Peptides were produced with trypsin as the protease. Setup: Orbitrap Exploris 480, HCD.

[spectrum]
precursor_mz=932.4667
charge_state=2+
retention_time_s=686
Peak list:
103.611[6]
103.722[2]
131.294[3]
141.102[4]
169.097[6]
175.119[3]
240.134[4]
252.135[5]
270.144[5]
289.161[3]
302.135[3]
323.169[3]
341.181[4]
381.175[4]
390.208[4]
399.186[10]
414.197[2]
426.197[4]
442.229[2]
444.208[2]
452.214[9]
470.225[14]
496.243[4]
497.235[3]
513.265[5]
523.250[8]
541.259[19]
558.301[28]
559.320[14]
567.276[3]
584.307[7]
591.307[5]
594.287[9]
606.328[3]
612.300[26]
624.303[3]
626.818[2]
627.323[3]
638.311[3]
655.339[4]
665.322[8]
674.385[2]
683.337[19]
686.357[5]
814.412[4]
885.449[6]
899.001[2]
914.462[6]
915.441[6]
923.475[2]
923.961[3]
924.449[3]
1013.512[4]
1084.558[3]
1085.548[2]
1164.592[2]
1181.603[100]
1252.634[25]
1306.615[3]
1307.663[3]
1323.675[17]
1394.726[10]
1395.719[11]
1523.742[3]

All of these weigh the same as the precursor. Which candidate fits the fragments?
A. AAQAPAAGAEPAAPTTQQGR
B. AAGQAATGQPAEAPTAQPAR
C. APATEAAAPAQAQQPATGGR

C: APATEAAAPAQAQQPATGGR. Matched b and y fragment ions: 1 for A, 3 for B and 24 for C.

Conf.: 0.99
Assigned peaks: [(175.119, "y1"), (289.161, "y3"), (390.208, "y4"), (558.301, "y6"), (686.357, "y7"), (814.412, "y8"), (885.449, "y9"), (1013.512, "y10"), (1084.558, "y11"), (1181.603, "y12"), (591.307, "y12^2"), (1252.634, "y13"), (626.818, "y13^2"), (1323.675, "y14"), (1394.726, "y15"), (1523.742, "y16"), (169.097, "b2"), (240.134, "b3"), (341.181, "b4"), (470.225, "b5"), (541.259, "b6"), (612.300, "b7"), (683.337, "b8"), (1306.615, "b14"), (1164.592, "y12-NH3"), (323.169, "b4-H2O"), (452.214, "b5-H2O"), (523.250, "b6-H2O"), (594.287, "b7-H2O"), (665.322, "b8-H2O"), (141.102, "a2"), (442.229, "a5"), (513.265, "a6"), (584.307, "a7"), (655.339, "a8"), (923.475, "parent-H2O^2"), (923.961, "parent-NH3^2"), (252.135, "int(PAT-H2O)"), (270.144, "int(PAT)"), (302.135, "int(ATE)"), (399.186, "int(PATE)"), (627.323, "y13^2 M+1"), (1395.719, "y15 M+1")]